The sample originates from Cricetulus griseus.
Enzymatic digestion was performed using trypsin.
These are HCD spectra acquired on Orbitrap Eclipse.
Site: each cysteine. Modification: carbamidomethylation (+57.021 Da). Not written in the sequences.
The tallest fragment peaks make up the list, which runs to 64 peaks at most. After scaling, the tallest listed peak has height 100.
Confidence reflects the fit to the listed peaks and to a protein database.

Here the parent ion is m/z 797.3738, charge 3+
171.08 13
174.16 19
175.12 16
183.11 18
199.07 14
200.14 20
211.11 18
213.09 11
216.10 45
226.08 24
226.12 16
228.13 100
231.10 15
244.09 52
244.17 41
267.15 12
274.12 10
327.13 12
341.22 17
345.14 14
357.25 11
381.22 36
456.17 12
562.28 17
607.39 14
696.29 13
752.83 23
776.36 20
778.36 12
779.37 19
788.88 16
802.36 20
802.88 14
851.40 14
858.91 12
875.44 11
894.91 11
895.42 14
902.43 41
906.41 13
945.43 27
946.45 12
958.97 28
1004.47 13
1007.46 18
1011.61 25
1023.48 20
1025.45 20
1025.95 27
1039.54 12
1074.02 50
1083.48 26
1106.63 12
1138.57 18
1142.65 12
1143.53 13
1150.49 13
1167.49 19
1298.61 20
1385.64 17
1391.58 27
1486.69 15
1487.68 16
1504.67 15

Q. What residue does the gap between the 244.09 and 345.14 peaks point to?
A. The residue matching the gap of 101.05 is threonine (T), residue mass 101.05.

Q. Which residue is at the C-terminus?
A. K = lysine.

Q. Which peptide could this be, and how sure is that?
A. NETELSLVLSHCTGATDGATADK (confidence 99%)

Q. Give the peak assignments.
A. 216.10 a2, 226.08 b2-H2O, 244.09 b2, 327.13 b3-H2O, 345.14 b3, 456.17 b4-H2O, 562.28 y6, 696.29 y14²⁺, 752.83 y15²⁺, 778.36 y8, 802.36 y16²⁺, 858.91 y17²⁺, 902.43 y18²⁺, 906.41 y10, 958.97 y19²⁺, 1007.46 y11, 1023.48 y20²⁺, 1074.02 y21²⁺, 1167.49 y12, 1391.58 y14, 1504.67 y15

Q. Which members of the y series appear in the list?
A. y6, y8, y10, y11, y12, y14, y15, y16, y17, y18, y19, y20 and y21.